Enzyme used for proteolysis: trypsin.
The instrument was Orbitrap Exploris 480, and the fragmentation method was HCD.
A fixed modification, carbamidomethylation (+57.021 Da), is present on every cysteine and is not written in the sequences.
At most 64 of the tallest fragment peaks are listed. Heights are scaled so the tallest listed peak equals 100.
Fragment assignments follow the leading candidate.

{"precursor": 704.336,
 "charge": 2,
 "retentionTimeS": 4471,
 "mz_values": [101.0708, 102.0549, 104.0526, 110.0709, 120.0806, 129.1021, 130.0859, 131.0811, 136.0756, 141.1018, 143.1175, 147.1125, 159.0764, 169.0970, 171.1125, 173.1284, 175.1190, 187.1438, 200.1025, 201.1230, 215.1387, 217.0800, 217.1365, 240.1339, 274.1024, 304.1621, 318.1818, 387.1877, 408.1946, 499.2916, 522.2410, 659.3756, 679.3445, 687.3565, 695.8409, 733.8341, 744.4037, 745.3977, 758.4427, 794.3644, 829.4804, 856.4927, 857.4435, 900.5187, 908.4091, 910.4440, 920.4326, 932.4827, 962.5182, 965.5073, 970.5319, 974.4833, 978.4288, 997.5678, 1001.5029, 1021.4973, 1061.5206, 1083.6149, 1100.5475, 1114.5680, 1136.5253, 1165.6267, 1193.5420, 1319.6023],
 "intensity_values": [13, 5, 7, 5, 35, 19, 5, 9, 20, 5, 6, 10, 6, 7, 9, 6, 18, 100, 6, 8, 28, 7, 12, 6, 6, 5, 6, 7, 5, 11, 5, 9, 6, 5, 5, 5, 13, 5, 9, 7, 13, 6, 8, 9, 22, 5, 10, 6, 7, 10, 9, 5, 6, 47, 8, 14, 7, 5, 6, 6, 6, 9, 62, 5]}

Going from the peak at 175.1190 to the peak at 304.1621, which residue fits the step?
Taking the difference yields 129.0431, in agreement with glutamate (E), residue mass 129.0426.

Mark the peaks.
102.0549 (imm(E)), 120.0806 (imm(F)), 143.1175 (int(IG-CO)), 171.1125 (int(IG)), 175.1190 (y1+), 187.1438 (a2+), 215.1387 (b2+), 304.1621 (y2+), 387.1877 (b4+), 679.3445 (y5+), 794.3644 (y6+), 908.4091 (y7+), 1021.4973 (y8+), 1136.5253 (y9+), 1193.5420 (y10+)

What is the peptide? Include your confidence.
#1 TIGDINDDFIER: probable